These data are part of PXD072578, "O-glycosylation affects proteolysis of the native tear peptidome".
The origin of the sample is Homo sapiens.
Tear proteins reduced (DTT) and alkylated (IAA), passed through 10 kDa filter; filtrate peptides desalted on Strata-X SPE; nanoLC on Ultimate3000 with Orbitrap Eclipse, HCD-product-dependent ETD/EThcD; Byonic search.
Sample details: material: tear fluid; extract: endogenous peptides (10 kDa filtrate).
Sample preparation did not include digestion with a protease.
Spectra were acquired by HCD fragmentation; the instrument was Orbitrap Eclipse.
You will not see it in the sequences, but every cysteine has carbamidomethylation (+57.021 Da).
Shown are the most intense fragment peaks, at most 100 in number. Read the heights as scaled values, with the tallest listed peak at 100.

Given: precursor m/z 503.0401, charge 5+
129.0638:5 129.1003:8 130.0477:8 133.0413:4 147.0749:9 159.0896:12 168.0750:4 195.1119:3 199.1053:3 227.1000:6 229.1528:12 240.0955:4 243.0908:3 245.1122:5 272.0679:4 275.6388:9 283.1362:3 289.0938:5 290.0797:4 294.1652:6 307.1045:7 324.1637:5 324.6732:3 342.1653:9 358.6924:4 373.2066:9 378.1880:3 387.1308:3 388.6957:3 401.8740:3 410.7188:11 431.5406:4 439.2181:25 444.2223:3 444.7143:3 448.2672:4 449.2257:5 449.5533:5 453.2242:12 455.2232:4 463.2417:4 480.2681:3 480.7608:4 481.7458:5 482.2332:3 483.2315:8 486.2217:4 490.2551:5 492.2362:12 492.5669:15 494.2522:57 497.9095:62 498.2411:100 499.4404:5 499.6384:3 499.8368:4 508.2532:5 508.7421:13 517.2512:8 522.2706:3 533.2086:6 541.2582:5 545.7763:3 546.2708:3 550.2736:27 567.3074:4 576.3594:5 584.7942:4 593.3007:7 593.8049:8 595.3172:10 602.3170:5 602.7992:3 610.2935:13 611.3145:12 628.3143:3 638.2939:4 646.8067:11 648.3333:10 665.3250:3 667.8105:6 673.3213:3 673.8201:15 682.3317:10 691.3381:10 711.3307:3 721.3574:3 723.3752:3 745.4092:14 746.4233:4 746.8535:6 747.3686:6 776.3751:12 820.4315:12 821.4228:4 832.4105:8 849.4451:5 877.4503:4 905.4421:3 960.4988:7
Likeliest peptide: RYKKPECQSDWQCPGKKRC (prob. 99%)
Elemental formula: C105H167N35O31S3 | Precursor mass error: -3.5 ppm | Intensity explained: 18% | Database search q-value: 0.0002 | From protein: Antileukoproteinase (SLPI, P03973) | Taxon: Homo sapiens | Observed mass: 2510.164 Da
Labelled peaks: 745.41 is y6, 610.29 is y9++, 508.74 is y8-NH3++, 453.22 is y7++, 159.09 is Imm-W, 646.81 is b10++, 373.21 is y6++, 517.25 is y8++, 667.81 is y10++, 481.75 is b7++, 576.36 is b4, 499.44 is prec-H2O^5, 638.29 is b10-NH3++, 499.84 is prec-NH3^5 isotope, 431.54 is b10+++, 448.27 is b3, 133.04 is Imm-C(cam), 463.24 is y3, 545.78 is b8++, 444.71 is y7-NH3++, 499.64 is prec-NH3^5, 905.44 is y7, 711.33 is y11++